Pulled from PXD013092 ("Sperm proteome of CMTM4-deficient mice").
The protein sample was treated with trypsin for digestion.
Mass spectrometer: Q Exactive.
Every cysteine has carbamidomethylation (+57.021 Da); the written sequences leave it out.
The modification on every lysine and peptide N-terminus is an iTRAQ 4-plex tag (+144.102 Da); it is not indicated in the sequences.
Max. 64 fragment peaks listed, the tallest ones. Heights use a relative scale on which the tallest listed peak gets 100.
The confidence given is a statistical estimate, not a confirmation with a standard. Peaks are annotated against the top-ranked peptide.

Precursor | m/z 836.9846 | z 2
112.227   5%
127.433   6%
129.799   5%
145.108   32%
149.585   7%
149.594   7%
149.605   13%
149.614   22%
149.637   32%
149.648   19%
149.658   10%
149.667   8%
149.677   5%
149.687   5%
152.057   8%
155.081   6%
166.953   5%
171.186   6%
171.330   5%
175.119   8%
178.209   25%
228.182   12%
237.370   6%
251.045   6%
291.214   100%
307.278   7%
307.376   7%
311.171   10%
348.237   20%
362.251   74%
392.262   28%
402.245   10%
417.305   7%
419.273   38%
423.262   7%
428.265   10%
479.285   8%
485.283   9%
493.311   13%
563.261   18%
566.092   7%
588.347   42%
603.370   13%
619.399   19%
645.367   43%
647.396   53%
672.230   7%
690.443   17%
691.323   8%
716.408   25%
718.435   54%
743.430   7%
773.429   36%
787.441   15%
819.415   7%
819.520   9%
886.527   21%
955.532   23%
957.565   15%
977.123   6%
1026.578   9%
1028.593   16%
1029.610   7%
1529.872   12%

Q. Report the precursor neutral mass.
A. Computed: 1671.955 Da. Method: (m/z − 1.00728) × 2.

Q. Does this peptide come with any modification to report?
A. None.

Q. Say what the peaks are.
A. {"y1 +K": 291.214, "y2 +A": 362.251, "y4 +PE": 588.347, "y5 +G": 645.367, "y6 +A": 716.408, "y7 +A": 787.441, "y9 +PA": 955.532, "y10 +A": 1026.578, "b1 +K": 417.305, "b3 +TE": 647.396, "b4 +A": 718.435, "b6 +PA": 886.527, "b7 +A": 957.565, "b7(2+)": 479.285, "b8 +A": 1028.593, "a3": 619.399, "a4": 690.443, "internal-GP": 155.081, "internal-APAA": 311.171, "tag ion": 145.108}

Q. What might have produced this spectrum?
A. KTEAPAAAGPEAK
Conf.: 99%

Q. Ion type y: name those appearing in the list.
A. y1, y2, y4, y5, y6, y7, y9 and y10.